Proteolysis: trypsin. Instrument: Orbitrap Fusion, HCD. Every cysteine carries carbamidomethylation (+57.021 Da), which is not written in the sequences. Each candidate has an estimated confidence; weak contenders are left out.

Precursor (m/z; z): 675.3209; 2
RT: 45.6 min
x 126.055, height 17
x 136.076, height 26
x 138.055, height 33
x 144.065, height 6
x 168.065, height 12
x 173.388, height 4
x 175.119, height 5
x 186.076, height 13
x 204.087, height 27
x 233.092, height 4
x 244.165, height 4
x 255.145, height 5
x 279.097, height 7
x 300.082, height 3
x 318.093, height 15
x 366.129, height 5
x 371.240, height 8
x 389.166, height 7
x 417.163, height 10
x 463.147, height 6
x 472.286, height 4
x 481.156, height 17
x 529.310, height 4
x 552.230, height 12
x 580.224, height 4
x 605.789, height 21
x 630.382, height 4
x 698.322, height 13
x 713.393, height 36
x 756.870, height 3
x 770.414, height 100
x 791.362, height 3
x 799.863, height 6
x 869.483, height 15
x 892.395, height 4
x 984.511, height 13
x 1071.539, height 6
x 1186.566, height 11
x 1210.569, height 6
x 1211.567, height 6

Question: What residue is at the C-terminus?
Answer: Residue: arginine (R).

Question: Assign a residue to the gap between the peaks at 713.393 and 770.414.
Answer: With a residue mass of 57.021, glycine (G) matches the gap of 57.021.

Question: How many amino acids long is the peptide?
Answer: Residue count: 13.

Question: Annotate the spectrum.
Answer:
  136.08 imm. Y
  175.12 y1
  279.10 b2
  300.08 internal N[Deamidated]SD-H2O
  318.09 internal N[Deamidated]SD
  366.13 b3
  371.24 y3
  417.16 internal N[Deamidated]SDV
  463.15 b4-H2O
  472.29 y4
  481.16 b4
  529.31 y5
  552.23 a5
  580.22 b5
  713.39 y7
  770.41 y8
  869.48 y9
  984.51 y10
  1071.54 y11
  1186.57 y12

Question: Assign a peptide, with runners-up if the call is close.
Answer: {"YN[Deamidated]SDVGPSGTPVR": 0.99}

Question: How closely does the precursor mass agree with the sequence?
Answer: That is an error of +1.0 ppm, since the calculated m/z is 675.3202.